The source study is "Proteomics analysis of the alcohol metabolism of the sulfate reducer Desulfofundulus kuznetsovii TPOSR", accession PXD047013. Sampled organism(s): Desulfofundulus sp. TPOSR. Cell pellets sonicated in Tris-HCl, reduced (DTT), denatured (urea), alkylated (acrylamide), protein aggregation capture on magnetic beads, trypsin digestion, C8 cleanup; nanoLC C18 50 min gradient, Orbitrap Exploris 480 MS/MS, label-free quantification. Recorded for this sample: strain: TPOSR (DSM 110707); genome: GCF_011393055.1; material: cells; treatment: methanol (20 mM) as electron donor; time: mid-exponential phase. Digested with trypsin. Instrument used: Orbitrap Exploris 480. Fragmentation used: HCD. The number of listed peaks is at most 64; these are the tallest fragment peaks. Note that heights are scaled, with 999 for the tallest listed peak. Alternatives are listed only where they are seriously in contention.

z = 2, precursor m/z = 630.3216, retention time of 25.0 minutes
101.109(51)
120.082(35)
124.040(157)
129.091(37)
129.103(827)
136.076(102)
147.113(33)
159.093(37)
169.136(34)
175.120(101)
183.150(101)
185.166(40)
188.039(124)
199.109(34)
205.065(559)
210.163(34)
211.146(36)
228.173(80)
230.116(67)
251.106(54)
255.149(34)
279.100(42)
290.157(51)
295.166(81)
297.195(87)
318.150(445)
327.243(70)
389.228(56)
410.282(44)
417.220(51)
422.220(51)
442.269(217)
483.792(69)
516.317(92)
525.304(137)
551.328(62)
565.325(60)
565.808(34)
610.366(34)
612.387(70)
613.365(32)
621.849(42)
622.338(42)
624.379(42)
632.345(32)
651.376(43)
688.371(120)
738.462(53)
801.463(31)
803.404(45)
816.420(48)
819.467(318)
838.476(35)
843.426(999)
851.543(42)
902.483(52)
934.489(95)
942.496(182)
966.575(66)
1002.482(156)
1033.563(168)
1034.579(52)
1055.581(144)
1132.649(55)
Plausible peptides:
- GM(ox)IVPDDIVER, firm
Modifications: oxidation on M2; Share of listed intensity explained: 38%; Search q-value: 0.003; Protein match: Methylenetetrahydrofolate reductase (SAMN02745219_00964, A0A1M6DLP4); Residues: 239-249
Peak assignments:
y1+ 175.120
y4+ 516.317
y7+ 843.426
y7++ 422.220
y8+ 942.496
y9+ 1055.581
b2+ 205.065
b3+ 318.150
b4+ 417.220
a3+ 290.157
a4+ 389.228